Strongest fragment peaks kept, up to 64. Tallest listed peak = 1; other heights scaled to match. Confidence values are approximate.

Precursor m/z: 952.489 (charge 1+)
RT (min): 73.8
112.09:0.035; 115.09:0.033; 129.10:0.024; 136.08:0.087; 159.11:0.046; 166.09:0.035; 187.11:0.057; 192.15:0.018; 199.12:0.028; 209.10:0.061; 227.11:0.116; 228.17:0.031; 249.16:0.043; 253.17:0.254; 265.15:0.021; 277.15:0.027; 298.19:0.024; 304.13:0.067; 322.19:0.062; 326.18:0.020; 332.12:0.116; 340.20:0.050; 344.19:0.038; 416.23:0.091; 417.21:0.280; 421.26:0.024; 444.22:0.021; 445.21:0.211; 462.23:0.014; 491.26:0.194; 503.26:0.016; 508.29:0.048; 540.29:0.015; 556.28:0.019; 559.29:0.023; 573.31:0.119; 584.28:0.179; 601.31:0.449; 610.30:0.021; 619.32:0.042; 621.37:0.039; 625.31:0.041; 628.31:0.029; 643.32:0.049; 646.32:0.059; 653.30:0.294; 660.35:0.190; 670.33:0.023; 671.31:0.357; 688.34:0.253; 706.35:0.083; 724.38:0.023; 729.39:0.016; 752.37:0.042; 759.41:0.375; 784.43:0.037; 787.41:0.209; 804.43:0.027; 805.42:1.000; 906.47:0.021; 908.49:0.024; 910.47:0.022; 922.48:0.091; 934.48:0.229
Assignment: (-17.03)-QGYLRSVF (prob. 99%)
Modifications: cyclisation to pyroglutamate on the N-terminus | Chemical formula: C45H65N11O12 | Calculated monoisotopic mass: 951.4814 Da | Share of listed intensity explained: 54% | Bonds covered: 6 of 7 | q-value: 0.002 | From protein: Large ribosomal subunit protein eL6 (RPL6, Q02878) | Protein positions: 268-275
Fragment ions:
  112.09 imm(R-NH3)
  136.08 imm(Y)
  166.09 y1
  265.15 y2
  304.13 a3
  332.12 b3
  417.21 a4
  445.21 b4
  491.26 y4-NH3
  508.29 y4
  573.31 a5
  584.28 b5-NH3
  601.31 b5
  621.37 y5
  660.35 a6
  670.33 b6-H2O
  671.31 b6-NH3
  688.34 b6
  759.41 a7
  784.43 y6
  787.41 b7
  934.48 p-H2O

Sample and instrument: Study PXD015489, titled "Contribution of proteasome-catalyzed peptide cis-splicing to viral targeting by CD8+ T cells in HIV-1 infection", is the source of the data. Sampled organism(s): Homo sapiens. The sample: strain: C8166; material: T cell line cells; treatment: uninfected; extract: HLA class I-bound peptides (W6/32 immunoprecipitation). No protease was used to prepare these peptides. Instrument for these spectra: Orbitrap Fusion Lumos.